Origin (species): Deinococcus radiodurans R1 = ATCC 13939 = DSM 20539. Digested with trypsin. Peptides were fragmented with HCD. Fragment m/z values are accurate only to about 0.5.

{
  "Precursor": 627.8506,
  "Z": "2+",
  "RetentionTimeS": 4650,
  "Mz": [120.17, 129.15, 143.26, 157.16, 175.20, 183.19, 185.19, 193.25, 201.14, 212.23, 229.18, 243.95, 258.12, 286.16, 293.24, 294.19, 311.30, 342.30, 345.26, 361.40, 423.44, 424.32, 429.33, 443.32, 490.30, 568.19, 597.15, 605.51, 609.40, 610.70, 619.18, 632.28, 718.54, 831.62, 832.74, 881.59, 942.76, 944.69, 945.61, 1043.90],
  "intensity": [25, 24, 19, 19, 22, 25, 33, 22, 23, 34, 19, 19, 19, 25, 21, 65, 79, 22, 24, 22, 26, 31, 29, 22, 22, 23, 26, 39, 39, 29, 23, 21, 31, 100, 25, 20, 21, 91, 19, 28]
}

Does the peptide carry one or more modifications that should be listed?
No, none.

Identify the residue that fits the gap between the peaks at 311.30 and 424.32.
With a residue mass of 113.08, leucine or isoleucine (L/I) matches the gap of 113.02.

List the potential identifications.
{"NPVILLDEVDK": 0.99}

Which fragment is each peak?
y1-H2O = 129.15, b2 = 212.23, b3-H2O = 293.24, b3 = 311.30, y3 = 361.40, b4 = 424.32, y4 = 490.30, y5 = 605.51, prec-H2O^2 = 619.18, y6 = 718.54, y7 = 831.62, y7 iso1 = 832.74, y8 = 944.69, y8 iso1 = 945.61